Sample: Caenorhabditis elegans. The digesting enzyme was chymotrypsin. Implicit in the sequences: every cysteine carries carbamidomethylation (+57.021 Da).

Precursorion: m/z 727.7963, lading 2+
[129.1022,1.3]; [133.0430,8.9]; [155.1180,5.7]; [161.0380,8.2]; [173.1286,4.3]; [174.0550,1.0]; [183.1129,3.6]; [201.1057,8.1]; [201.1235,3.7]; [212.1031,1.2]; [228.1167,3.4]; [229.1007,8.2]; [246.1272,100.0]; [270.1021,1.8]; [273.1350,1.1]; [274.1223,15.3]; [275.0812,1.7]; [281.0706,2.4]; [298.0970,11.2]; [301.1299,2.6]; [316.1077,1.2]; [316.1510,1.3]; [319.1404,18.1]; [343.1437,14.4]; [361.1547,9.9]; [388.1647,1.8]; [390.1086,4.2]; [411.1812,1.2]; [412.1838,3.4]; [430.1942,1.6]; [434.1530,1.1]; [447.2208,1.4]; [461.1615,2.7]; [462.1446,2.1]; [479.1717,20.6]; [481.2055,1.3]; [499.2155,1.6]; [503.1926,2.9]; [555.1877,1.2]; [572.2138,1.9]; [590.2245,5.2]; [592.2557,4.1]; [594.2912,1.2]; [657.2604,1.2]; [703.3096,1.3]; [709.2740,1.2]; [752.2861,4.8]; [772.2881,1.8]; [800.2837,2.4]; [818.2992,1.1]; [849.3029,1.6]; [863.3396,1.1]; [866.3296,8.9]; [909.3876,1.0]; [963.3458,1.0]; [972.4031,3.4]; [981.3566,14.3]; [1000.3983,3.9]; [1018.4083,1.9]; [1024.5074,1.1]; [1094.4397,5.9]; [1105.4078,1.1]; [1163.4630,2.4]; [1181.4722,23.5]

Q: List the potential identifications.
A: {"CISIDNCICHY": "near certain"}

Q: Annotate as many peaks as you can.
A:
319.1404,y(2)+
479.1717,y(3)+
592.2557,y(4)+
752.2861,y(5)+
866.3296,y(6)+
981.3566,y(7)+
1094.4397,y(8)+
1181.4722,y(9)+
274.1223,b(2)+
361.1547,b(3)+
703.3096,b(6)+
863.3396,b(7)+
301.1299,y(2)-H2O+
461.1615,y(3)-H2O+
849.3029,y(6)-NH3+
963.3458,y(7)-H2O+
1163.4630,y(9)-H2O+
343.1437,b(3)-H2O+
133.0430,a(1)+
246.1272,a(2)+
173.1286,internal IS-CO
183.1129,internal IS-H2O
201.1235,internal IS
270.1021,internal CH-CO
275.0812,internal NC
298.0970,internal CH
316.1510,internal SID
388.1647,internal NCI
390.1086,internal DNC
411.1812,internal ICH
430.1942,internal SIDN
434.1530,internal CIC
503.1926,internal IDNC

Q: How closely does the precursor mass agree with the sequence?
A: The deviation from the calculated m/z of 727.7967 is -0.5 ppm.

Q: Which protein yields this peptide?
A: Peptidase M24 domain-containing protein (CELE_W08E12.7, Q9N5B3), residues 90 to 100.

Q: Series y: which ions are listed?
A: y2, y3, y4, y5, y6, y7, y8 and y9.

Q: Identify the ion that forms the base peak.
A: That's a(2)+ at m/z 246.1272, in other words the first 2 residues (CI), charge 1+, minus CO.